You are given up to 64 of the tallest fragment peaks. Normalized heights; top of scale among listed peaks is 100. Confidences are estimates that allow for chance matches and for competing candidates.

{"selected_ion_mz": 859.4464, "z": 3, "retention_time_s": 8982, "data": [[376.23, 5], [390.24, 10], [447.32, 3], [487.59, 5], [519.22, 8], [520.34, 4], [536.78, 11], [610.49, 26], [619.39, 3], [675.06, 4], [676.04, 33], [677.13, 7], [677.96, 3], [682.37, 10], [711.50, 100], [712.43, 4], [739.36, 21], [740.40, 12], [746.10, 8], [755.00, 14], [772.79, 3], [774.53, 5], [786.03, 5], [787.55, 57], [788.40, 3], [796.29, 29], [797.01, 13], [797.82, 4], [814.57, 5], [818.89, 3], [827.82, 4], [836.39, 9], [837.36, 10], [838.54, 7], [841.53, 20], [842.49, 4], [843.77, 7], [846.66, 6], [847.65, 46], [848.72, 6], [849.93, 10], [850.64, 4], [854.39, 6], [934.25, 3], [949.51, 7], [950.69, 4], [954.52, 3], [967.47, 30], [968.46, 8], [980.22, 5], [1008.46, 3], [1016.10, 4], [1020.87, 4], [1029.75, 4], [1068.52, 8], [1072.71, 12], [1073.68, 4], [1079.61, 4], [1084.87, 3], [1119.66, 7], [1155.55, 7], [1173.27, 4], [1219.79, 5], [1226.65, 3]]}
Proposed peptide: (+229.16)-SLLGPYLVFMASTIN(+0.98)GYEGTGR [very strong]
Modifications: a TMT 6/10/11-plex tag on the N-terminus and deamidation on N15
Calculated monoisotopic mass: 2575.3195 Da
Mass error: -0.8 ppm
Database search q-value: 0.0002
Source protein: RNA cytidine acetyltransferase (NAT10, Q9H0A0)
Order not shown by the fragments: S1-V8, G19-T20, G21-R22
Annotation: 711.50 (b11++) | 676.04 (b10++) | 967.47 (y9) | 610.49 (b9++) | 739.36 (y7) | 755.00 (b12++) | 1072.71 (b8) | 740.40 (y7 M+1) | 682.37 (y6) | 837.36 (y8-NH3) | 390.24 (y4) | 849.93 (y16-H2O++) | 836.39 (y8-H2O) | 746.10 (b12-H2O++) | 968.46 (y9 M+1) | 519.22 (y5) | 1068.52 (y10) | 949.51 (y9-H2O) | 838.54 (y8-NH3 M+1) | 1155.55 (y11) | 854.39 (y8) | 1219.79 (b9) | 1073.68 (b8 M+1) | 950.69 (y9-H2O M+1) | 1173.27 (b20++) | 1226.65 (y12)

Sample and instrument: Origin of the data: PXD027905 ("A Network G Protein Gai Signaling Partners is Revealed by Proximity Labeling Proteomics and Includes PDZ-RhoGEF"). The sample under study is from Homo sapiens. The protease used was trypsin. The instrument was Orbitrap Fusion, and the fragmentation method was CID. Fragment m/z values are accurate only to about 0.5.